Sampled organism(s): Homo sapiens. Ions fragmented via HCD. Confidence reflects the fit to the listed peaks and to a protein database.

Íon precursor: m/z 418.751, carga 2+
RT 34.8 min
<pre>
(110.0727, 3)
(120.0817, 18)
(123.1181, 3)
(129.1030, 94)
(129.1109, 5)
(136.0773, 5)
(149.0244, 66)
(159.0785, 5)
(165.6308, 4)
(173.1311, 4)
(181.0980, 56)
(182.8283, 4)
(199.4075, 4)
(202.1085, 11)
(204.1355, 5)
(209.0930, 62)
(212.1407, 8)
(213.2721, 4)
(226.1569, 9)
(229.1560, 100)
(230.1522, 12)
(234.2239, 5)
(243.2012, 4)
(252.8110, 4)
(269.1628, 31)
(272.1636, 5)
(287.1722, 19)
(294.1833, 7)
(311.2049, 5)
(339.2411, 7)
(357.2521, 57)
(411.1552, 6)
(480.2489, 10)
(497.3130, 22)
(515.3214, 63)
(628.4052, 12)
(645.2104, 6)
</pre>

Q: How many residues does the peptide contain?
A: It contains 8 residues.

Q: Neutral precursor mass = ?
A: Taking the proton mass 1.00728 off the m/z and then multiplying by 2 gives 835.487 Da.

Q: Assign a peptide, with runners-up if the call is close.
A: (pyro)-QPIGTKPL
Match confidence: 95%

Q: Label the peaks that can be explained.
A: internal GT = 159.0785 | a2 = 181.0980 | b2 = 209.0930 | internal TK-H2O = 212.1407 | internal KP = 226.1569 | y2 = 229.1560 | internal TK = 230.1522 | internal GTK-H2O = 269.1628 | internal IGT = 272.1636 | internal GTK = 287.1722 | a3 = 294.1833 | y3-H2O = 339.2411 | y3 = 357.2521 | b5 = 480.2489 | y5-H2O = 497.3130 | y5 = 515.3214 | y6 = 628.4052

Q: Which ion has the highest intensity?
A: m/z 229.1560 is y2: the last 2 residues (PL), charge 1+.

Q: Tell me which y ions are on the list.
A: y2, y3, y5 and y6.

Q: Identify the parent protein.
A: Four and a half LIM domains protein 5 (FHL5, Q5TD97), residues 135 to 142.

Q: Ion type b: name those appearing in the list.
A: b2 and b5.